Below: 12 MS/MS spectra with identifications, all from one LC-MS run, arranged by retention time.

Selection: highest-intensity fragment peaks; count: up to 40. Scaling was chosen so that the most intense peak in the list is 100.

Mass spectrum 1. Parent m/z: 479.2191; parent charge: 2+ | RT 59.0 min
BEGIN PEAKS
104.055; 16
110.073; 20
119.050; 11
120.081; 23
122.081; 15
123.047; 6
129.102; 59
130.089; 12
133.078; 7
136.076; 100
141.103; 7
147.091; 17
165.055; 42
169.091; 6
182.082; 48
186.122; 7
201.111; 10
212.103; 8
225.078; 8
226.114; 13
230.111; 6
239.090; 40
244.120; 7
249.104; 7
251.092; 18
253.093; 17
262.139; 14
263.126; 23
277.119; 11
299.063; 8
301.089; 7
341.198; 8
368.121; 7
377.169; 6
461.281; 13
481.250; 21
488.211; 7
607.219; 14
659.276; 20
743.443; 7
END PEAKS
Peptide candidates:
1) QTFEGNVY	0.85
Mods: none; Calculated monoisotopic mass: 956.4240 Da; Mass error: -0.3 ppm; Bond coverage: 2 of 7; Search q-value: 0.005
Peak assignments: 120.081 (imm F); 136.076 (imm Y); 182.082 (y1); 212.103 (b2-H2O); 230.111 (b2); 488.211 (b4-H2O); 659.276 (b6-H2O)

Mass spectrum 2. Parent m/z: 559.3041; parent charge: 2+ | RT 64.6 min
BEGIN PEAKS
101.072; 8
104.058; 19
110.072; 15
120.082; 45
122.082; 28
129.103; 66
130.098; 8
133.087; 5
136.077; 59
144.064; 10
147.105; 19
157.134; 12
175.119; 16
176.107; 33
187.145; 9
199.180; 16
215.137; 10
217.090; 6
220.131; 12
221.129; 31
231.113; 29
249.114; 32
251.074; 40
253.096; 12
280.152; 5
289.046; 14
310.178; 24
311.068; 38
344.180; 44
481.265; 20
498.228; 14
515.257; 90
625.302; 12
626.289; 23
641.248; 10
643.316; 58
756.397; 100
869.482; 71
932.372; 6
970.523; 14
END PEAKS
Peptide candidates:
1) FTIIQPNER	0.99
Mods: none; Calculated monoisotopic mass: 1116.5928 Da; Mass error: +0.8 ppm; Bond coverage: 6 of 8; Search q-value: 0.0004
Peak assignments: 101.072 (imm Q); 120.082 (imm F); 175.119 (y1); 187.145 (int TI-CO); 215.137 (int TI); 221.129 (a2); 231.113 (b2-H2O); 498.228 (y4-NH3); 515.257 (y4); 625.302 (y5-H2O); 626.289 (y5-NH3); 643.316 (y5); 756.397 (y6); 869.482 (y7); 970.523 (y8)

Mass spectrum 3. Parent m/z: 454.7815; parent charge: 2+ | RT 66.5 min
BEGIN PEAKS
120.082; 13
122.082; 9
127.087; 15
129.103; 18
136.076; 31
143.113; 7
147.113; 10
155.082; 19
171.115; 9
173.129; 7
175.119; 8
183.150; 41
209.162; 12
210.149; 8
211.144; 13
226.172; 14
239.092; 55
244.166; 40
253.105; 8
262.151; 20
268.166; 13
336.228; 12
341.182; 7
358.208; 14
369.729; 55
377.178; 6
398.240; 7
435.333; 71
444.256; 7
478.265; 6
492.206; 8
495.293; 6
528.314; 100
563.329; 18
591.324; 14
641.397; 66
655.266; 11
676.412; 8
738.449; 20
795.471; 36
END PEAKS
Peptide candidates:
1) LGPLGLNPK	0.99
Mods: none; Calculated monoisotopic mass: 907.5491 Da; Mass error: -0.7 ppm; Bond coverage: 7 of 8; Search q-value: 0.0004
Peak assignments: 127.087 (int GP-CO); 129.103 (y1-H2O); 147.113 (y1); 155.082 (int GP); 171.115 (b2); 183.150 (int PL-CO); 211.144 (int PL); 244.166 (y2); 268.166 (b3); 341.182 (y3-NH3); 358.208 (y3); 369.729 (y7^2); 398.240 (y8^2); 495.293 (int PLGLN); 528.314 (y5); 641.397 (y6); 738.449 (y7); 795.471 (y8)

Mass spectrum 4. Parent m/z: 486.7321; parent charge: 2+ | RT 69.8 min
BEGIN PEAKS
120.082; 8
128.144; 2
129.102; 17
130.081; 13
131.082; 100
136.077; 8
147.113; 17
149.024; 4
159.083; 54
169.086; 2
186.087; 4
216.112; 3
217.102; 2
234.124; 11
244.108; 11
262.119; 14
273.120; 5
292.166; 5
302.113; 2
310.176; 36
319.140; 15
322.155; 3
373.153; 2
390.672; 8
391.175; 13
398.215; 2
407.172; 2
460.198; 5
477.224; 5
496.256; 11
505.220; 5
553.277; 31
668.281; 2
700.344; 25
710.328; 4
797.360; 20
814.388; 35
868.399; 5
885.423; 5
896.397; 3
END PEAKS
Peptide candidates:
1) SANFGWYK	0.99
Mods: none; Calculated monoisotopic mass: 971.4501 Da; Mass error: -0.5 ppm; Bond coverage: 7 of 7; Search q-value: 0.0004
Peak assignments: 120.082 (imm F); 129.102 (y1-H2O); 131.082 (a2); 136.077 (imm Y); 147.113 (y1); 186.087 (int AN); 216.112 (int GW-CO); 234.124 (int NF-CO); 244.108 (int GW); 262.119 (int NF); 273.120 (b3); 292.166 (y2-H2O); 310.176 (y2); 319.140 (int NFG); 391.175 (int FGW); 407.172 (int GWY); 496.256 (y3); 505.220 (int NFGW); 553.277 (y4); 700.344 (y5); 797.360 (y6-NH3); 814.388 (y6); 868.399 (y7-NH3); 885.423 (y7)

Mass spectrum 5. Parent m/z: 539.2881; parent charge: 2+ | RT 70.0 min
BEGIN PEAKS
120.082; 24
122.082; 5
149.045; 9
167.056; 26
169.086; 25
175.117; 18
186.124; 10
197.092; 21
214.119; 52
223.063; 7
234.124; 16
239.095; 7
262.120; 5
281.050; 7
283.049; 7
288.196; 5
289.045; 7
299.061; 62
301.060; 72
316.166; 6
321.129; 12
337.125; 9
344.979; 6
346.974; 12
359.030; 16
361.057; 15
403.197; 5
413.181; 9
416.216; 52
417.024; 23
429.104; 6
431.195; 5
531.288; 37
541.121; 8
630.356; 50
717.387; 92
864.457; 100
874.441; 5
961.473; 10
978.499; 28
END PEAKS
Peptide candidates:
1) VNFSVDQIR	0.99
Mods: none; Calculated monoisotopic mass: 1076.5615 Da; Mass error: +0.2 ppm; Bond coverage: 6 of 8; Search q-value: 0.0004
Peak assignments: 120.082 (imm F); 175.117 (y1); 186.124 (a2); 197.092 (b2-NH3); 214.119 (b2); 234.124 (int NF-CO); 262.120 (int NF); 431.195 (b4-NH3); 531.288 (y4); 630.356 (y5); 717.387 (y6); 864.457 (y7); 961.473 (y8-NH3); 978.499 (y8)

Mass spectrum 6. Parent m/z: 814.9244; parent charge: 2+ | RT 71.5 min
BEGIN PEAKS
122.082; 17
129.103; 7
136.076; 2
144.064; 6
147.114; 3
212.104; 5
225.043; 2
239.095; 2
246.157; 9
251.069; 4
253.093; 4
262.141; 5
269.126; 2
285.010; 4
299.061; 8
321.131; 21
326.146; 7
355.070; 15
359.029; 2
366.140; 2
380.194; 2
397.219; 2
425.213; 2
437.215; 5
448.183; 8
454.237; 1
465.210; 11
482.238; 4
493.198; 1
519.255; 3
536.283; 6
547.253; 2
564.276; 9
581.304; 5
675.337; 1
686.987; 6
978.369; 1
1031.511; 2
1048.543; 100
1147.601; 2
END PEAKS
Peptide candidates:
1) VGPNNVPYIVTNDAR	0.90
Mods: none; Calculated monoisotopic mass: 1627.8318 Da; Mass error: +1.5 ppm; Bond coverage: 4 of 14; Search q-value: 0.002
Peak assignments: 129.103 (a2); 136.076 (imm Y); 212.104 (int PN); 246.157 (y2); 269.126 (int GPN); 326.146 (int PNN); 425.213 (int PNNV); 465.210 (b5-NH3); 482.238 (b5); 564.276 (b6-NH3); 581.304 (b6); 675.337 (y6); 1031.511 (y9-NH3); 1048.543 (y9); 1147.601 (y10)

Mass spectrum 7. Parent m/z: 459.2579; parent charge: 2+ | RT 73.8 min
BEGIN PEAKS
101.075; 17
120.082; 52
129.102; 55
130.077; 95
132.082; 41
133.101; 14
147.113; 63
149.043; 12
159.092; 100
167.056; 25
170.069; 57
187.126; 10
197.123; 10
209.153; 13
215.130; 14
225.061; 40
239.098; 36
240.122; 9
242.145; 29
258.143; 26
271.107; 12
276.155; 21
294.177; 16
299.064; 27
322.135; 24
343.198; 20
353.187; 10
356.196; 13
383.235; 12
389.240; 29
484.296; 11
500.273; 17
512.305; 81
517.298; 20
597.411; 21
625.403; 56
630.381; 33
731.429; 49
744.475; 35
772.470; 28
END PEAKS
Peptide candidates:
1) WTIQIEK	0.99
Mods: none; Calculated monoisotopic mass: 916.5018 Da; Mass error: -0.6 ppm; Bond coverage: 6 of 6; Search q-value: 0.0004
Peak assignments: 129.102 (y1-H2O); 147.113 (y1); 159.092 (imm W); 258.143 (y2-H2O); 276.155 (y2); 343.198 (int TIQ); 389.240 (y3); 500.273 (y4-NH3); 517.298 (y4); 630.381 (y5); 731.429 (y6)

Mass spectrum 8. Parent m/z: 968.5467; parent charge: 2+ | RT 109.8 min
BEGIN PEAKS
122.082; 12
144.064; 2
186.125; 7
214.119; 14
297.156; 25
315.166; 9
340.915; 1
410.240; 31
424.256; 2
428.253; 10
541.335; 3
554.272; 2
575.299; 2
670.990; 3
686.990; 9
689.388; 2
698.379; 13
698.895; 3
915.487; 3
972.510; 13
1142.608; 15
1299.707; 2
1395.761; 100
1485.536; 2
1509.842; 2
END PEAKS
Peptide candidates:
1) NVTLIPGVGIGPEITNSVR	0.90
Mods: none; Calculated monoisotopic mass: 1935.0789 Da; Mass error: -0.0 ppm; Bond coverage: 8 of 18; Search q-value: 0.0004
Peak assignments: 186.125 (a2); 214.119 (b2); 297.156 (b3-H2O); 315.166 (b3); 410.240 (b4-H2O); 424.256 (int PGVGI); 428.253 (b4); 541.335 (b5); 689.388 (y6); 698.379 (y14^2); 915.487 (y8); 972.510 (y9); 1142.608 (y11); 1395.761 (y14)

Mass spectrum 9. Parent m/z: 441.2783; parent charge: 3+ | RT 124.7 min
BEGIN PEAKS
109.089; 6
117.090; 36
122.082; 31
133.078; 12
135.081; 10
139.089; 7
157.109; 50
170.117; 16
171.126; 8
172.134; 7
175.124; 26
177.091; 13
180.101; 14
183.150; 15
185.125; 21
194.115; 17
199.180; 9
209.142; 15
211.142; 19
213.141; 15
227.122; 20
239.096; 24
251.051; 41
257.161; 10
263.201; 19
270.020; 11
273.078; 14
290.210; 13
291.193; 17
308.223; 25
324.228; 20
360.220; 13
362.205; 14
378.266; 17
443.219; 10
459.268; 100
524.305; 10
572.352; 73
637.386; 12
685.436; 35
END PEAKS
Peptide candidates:
1) ALEPLLLLGQVR	0.90
Mods: none; Calculated monoisotopic mass: 1320.8129 Da; Mass error: +0.1 ppm; Bond coverage: 5 of 11; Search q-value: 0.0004
Peak assignments: 157.109 (y1-H2O); 185.125 (b2); 257.161 (y2-NH3); 324.228 (int PLL); 459.268 (y4); 524.305 (b5); 572.352 (y5); 637.386 (b6); 685.436 (y6)

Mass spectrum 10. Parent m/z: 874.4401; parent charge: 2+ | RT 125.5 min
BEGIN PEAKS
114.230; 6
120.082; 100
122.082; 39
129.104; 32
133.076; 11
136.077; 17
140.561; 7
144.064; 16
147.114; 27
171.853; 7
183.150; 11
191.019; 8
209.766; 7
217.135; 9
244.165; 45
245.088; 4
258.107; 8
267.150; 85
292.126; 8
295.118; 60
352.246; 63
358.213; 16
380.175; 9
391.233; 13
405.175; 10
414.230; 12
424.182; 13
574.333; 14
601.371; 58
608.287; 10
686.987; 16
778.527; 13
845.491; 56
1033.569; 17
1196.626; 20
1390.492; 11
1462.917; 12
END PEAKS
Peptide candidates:
1) FFEQYSTPFPLFPK	0.99
Mods: none; Calculated monoisotopic mass: 1746.8657 Da; Mass error: -0.1 ppm; Bond coverage: 8 of 13; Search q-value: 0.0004
Peak assignments: 120.082 (imm F); 129.104 (y1-H2O); 136.077 (imm Y); 147.114 (y1); 244.165 (y2); 258.107 (int EQ); 267.150 (a2); 292.126 (int QY); 358.213 (int FPL); 391.233 (y3); 405.175 (int FEQ); 424.182 (b3); 601.371 (y5); 845.491 (y7); 1033.569 (y9); 1196.626 (y10)

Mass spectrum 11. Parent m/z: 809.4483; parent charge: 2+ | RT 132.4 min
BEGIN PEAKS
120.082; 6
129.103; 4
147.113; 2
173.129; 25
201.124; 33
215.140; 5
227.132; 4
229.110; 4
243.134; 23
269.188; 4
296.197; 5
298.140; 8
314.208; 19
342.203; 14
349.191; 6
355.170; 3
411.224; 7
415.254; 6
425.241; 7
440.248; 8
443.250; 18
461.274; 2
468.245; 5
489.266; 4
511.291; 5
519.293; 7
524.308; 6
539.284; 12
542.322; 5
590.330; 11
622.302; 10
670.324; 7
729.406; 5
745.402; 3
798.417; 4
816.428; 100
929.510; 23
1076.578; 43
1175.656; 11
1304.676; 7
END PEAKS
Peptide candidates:
1) SILEVFIPEAGLAMK	0.99
Mods: none; Calculated monoisotopic mass: 1616.8848 Da; Mass error: -1.7 ppm; Bond coverage: 10 of 14; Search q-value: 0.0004
Peak assignments: 120.082 (imm F); 129.103 (y1-H2O); 147.113 (y1); 173.129 (a2); 201.124 (b2); 215.140 (int LE-CO); 243.134 (int LE); 296.197 (b3-H2O); 298.140 (int PEA); 314.208 (b3); 342.203 (int LEV); 349.191 (y3); 411.224 (int IPEA); 415.254 (a4); 425.241 (b4-H2O); 443.250 (b4); 468.245 (int PEAGL); 519.293 (y5); 524.308 (b5-H2O); 539.284 (int PEAGLA); 542.322 (b5); 590.330 (y6); 798.417 (y8-H2O); 816.428 (y8); 929.510 (y9); 1076.578 (y10); 1175.656 (y11); 1304.676 (y12)

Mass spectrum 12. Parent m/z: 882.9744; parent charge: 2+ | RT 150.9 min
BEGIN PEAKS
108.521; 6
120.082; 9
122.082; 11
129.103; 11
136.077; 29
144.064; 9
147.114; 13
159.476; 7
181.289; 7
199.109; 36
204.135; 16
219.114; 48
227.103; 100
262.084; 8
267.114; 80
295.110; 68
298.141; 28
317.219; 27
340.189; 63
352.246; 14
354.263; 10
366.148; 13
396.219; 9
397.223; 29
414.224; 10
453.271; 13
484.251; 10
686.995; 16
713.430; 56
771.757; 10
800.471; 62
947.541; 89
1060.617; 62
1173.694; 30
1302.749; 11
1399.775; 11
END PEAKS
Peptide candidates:
1) YMAPEILFSPWLLGK	0.99
Mods: none; Calculated monoisotopic mass: 1763.9321 Da; Mass error: +1.2 ppm; Bond coverage: 11 of 14; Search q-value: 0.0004
Peak assignments: 120.082 (imm F); 129.103 (y1-H2O); 136.077 (imm Y); 147.114 (y1); 199.109 (int PE-CO); 204.135 (y2); 227.103 (int PE); 267.114 (a2); 295.110 (b2); 298.141 (int APE); 317.219 (y3); 340.189 (int PEI); 366.148 (b3); 397.223 (int PWL); 453.271 (int PEIL); 713.430 (y6); 800.471 (y7); 947.541 (y8); 1060.617 (y9); 1173.694 (y10); 1302.749 (y11); 1399.775 (y12)

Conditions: Organism(s): Paramecium tetraurelia. The study examines the role of the Spt4-Spt5 elongation complex in germline non-coding transcription during meiosis in Paramecium tetraurelia. Cells expressing 3xFLAG-tagged Spt4mB or Spt5m, and control cells, were harvested at the start of the sexual cycle, and anti-FLAG pull-downs were analysed by mass spectrometry to identify interacting proteins. Sample details: material: whole-cell extract; time: beginning of sexual cycle (meiosis); medium: WGP medium, then starved; extract: anti-FLAG immunoprecipitate. Enzyme: trypsin. The mass spectrometer was Q Exactive.